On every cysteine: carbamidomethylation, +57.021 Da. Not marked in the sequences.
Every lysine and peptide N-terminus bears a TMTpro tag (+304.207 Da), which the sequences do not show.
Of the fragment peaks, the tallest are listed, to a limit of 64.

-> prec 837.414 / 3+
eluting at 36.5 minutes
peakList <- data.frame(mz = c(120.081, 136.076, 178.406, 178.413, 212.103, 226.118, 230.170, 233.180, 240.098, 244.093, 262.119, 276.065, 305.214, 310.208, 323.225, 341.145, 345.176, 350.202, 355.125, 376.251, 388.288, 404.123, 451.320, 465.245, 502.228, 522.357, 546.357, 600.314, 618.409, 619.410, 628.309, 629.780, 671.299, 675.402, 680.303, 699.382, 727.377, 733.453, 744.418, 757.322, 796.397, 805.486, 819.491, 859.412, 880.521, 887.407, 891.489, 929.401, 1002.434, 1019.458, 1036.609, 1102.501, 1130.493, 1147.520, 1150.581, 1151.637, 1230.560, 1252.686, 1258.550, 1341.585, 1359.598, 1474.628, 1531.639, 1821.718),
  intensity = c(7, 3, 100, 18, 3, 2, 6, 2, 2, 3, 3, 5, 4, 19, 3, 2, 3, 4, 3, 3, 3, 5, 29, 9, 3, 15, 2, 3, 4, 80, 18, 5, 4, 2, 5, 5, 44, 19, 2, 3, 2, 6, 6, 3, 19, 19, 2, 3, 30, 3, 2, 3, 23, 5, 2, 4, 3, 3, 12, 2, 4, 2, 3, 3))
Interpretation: CYVCDQQTN(deam)GVFNPAK (confident)
Modifications: deamidation on N9; Chemical formula: C96[13C]14H170N24[15N]4O34S2; Theoretical neutral mass: 2509.2227 Da; Backbone bonds with an ion: 15 of 15; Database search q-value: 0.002; Protein match: E3 ubiquitin-protein ligase RNF113A (RNF113A, O15541); Organism: Homo sapiens; Order taken from the database: none
Ions assigned: 619.410 = y3, 727.377 = b3, 1002.434 = b5, 451.320 = y1, 1130.493 = b6, 880.521 = y5, 887.407 = b4, 310.208 = y3++, 733.453 = y4, 628.309 = b2, 522.357 = y2, 1258.550 = b7, 465.245 = b1, 120.081 = Imm-F, 276.065 = internal CD, 699.382 = a3, 404.123 = internal CDQ, 305.214 = cleaved tag, 1359.598 = b8, 1151.637 = y8, 859.412 = a4, 1252.686 = y9, 600.314 = a2, 244.093 = internal DQ, 136.076 = Imm-Y, 212.103 = internal NP, 1102.501 = a6, 1230.560 = a7, 262.119 = internal FN, 1531.639 = b10, 1036.609 = y7, 1474.628 = b9, 1341.585 = b8-H2O

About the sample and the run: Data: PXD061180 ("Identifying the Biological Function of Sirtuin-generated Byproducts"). The sample was prepared from Homo sapiens. Conditions of this sample: strain: HCT116; material: cell lysate; extract: soluble fraction after 48-58 °C heat gradient; multiplexed treatments: water control, O-acetyl-ADP-ribose, ADP-ribose, nicotinamide, NAD, AMP (1 mM each). Digestion: trypsin. Setup: Orbitrap Fusion Lumos, HCD.